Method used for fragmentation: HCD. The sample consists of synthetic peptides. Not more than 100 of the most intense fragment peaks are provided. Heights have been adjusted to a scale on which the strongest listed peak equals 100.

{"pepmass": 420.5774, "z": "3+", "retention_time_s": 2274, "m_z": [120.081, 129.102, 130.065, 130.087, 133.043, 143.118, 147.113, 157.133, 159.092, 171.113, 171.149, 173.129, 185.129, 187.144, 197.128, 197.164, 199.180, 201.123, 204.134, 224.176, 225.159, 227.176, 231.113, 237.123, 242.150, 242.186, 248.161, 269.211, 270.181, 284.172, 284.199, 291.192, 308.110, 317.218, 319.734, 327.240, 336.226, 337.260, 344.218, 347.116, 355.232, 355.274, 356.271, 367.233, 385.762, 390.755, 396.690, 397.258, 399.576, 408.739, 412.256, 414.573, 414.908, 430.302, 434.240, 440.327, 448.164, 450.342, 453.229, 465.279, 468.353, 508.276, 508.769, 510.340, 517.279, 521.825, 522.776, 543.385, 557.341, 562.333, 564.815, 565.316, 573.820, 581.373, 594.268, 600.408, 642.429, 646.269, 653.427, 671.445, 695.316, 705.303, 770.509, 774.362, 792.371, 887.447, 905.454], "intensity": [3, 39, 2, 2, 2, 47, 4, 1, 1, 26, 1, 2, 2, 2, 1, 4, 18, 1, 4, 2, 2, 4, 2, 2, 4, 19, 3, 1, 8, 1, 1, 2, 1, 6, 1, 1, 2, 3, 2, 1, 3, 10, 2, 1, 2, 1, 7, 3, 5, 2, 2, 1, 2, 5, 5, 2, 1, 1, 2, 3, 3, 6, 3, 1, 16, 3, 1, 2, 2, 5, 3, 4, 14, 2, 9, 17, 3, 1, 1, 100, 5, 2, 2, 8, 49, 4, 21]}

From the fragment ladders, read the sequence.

Neutral precursor mass: 1258.710 Da, from m/z 420.5774 at charge 3+.

Beginning at water plus a proton (19.018), read the y ions from the C-terminus:
y1 147.113: +128.095 = K
y2 248.161: +101.048 = T
y3 434.240: +186.079 = W
y4 594.268: +160.028 = C(+57.02)
y5 695.316: +101.048 = T
y6 792.371: +97.055 = P
y7 905.454: +113.083 = L/I
Whole peptide (MH+) minus the last y ion: 354.26 = an unresolved gap

We read the b series from the N-terminus, starting from a proton (1.007):
b2 227.176: +226.169 = perhaps L/I + L/I
b3 355.274: +128.098 = K
b4 468.353: +113.079 = L/I

These steps get as far as [gap 226.169]KLPTC(cam)WTK, leaving the gaps open. Read L as L or I.

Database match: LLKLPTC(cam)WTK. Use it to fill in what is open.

226.169 = LL (calculated 226.168)
Whole peptide: calculated 1258.711 Da, measured 1258.710.

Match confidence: secure, 99%
Annotated peaks: 792.371 (y6); 129.102 (y1-H2O); 905.454 (y7); 199.180 (a2); 517.279 (y8²⁺); 573.820 (y9²⁺); 355.274 (b3); 594.268 (y4); 774.362 (y6-H2O); 396.690 (y6²⁺); 508.276 (y8-H2O²⁺); 695.316 (y5); 434.240 (y3); 227.176 (b2); 147.113 (y1); 887.447 (y7-H2O); 565.316 (y9-H2O²⁺ 13C); 564.815 (y9-H2O²⁺); 337.260 (b3-H2O); 248.161 (y2); 508.769 (y8-NH3²⁺); 468.353 (b4); 130.087 (y1-NH3); 453.229 (y7²⁺); 133.043 (imm C(cam)); 159.092 (imm W); 414.573 (prec-H2O³⁺); 450.342 (b4-H2O); 448.164 (internal-TC(cam)W); 646.269 (internal-PTC(cam)WT)